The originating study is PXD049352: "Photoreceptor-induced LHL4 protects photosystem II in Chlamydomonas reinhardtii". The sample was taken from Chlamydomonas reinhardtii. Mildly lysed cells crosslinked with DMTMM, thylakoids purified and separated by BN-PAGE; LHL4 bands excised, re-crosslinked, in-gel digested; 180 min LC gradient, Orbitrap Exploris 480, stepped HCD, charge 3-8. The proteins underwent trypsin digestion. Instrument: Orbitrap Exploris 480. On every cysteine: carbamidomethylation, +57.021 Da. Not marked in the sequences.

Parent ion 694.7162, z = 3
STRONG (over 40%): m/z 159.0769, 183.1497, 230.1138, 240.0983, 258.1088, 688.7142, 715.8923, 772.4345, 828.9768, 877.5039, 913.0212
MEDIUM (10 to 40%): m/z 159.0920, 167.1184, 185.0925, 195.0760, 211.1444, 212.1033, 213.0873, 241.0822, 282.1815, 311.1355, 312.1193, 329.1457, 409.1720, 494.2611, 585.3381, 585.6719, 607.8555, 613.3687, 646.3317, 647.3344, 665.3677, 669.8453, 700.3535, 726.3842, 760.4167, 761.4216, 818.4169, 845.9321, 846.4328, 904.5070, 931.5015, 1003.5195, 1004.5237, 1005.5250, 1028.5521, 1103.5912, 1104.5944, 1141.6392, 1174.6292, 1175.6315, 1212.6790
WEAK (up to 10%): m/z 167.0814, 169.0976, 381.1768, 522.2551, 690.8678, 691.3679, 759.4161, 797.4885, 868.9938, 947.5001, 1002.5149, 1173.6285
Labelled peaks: y15++ at 877.5039, precursor-H2O+++ at 688.7142, y13++ at 772.4345, y12++ at 715.8923, a2+ at 230.1138, int(PL-CO) at 183.1497, y16++ at 913.0212, b2-H2O+ at 240.0983, y14++ at 828.9768, b2+ at 258.1088, int(PL) at 211.1444, y15+++ isotope at 585.6719, b3+ at 329.1457, b3-H2O+ at 311.1355, b2-NH3+ at 241.0822, y15+++ at 585.3381, y5+ at 613.3687, b4-NH3+ at 409.1720, b12-H2O++ at 669.8453, b3-NH3+ at 312.1193, b13-H2O++ at 726.3842, b15-H2O++ isotope at 846.4328, y10++ at 607.8555, b15-H2O++ at 845.9321, int(APL) at 282.1815, y16-NH3++ at 904.5070, y11++ at 665.3677, b5-NH3+ at 522.2551, y15-NH3++ at 868.9938, y7+ at 797.4885, int(AP) at 169.0976
Best hit: QEAPLITDRFNALE[-18.0106]QVKK
Est. probability: 55%